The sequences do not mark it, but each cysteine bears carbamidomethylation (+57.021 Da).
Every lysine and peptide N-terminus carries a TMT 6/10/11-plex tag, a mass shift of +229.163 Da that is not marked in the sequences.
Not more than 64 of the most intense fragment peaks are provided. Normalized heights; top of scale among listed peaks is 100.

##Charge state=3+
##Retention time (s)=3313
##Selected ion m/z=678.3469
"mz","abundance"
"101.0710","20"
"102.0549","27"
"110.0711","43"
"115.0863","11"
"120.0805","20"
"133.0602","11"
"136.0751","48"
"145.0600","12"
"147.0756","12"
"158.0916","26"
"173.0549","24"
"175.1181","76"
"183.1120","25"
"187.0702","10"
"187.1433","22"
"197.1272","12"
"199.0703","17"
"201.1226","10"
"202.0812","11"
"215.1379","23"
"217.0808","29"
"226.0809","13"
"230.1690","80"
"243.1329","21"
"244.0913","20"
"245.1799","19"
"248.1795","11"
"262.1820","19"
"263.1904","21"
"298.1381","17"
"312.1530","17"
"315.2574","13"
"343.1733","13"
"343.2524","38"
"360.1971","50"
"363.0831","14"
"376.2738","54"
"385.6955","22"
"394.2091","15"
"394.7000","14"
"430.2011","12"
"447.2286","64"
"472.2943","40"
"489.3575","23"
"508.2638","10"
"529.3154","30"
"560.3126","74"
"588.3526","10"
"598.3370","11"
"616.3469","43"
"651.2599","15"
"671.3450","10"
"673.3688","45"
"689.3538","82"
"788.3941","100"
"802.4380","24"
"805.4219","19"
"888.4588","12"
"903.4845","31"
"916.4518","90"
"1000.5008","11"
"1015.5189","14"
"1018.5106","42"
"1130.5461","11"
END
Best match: IEGSGDQVDTLELSGGAR
Confidence: 99%
PTMs: only the fixed ones
Explained intensity: 75%
Bonds covered: 15 of 17
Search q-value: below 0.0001
Protein match: Dynamin-2 (Dnm2, P39054)
Species: Mus musculus
Precursor neutral mass: 2032.019 Da
Order not fixed by the main ion series: G15-A17
Fragment assignments:
101.0710 → immonium Q
102.0549 → immonium E
145.0600 → internal GS
158.0916 → y1-NH3
173.0549 → internal GD
175.1181 → y1
183.1120 → internal LS-H2O
187.0702 → internal EG
187.1433 → internal TL-CO
197.1272 → internal TL-H2O
199.0703 → internal DT-H2O
201.1226 → internal LS
202.0812 → internal GSG
215.1379 → internal TL
217.0808 → internal DT
230.1690 → whole tag
243.1329 → internal LE
244.0913 → internal DQ
315.2574 → a1
343.1733 → y4-NH3
343.2524 → b1
360.1971 → y4
430.2011 → y5-NH3
447.2286 → y5
472.2943 → b2
529.3154 → b3
560.3126 → y6
588.3526 → a4
598.3370 → b4-H2O
616.3469 → b4
671.3450 → y7-H2O
673.3688 → b5
689.3538 → y7
788.3941 → b6
802.4380 → y8
888.4588 → a7
903.4845 → y9
916.4518 → b7
1000.5008 → y10-H2O
1015.5189 → b8
1018.5106 → y10
1130.5461 → b9

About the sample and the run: The sample material stems from Mus musculus. Sample conditions: material: CD4+ T cell blasts; extract: streptavidin affinity purification; mixed: p110δ-AviTag vs control pull-down, unstimulated vs TCR-stimulated. Cleaved with trypsin. The spectra come from Q Exactive Plus, and fragmentation was by HCD.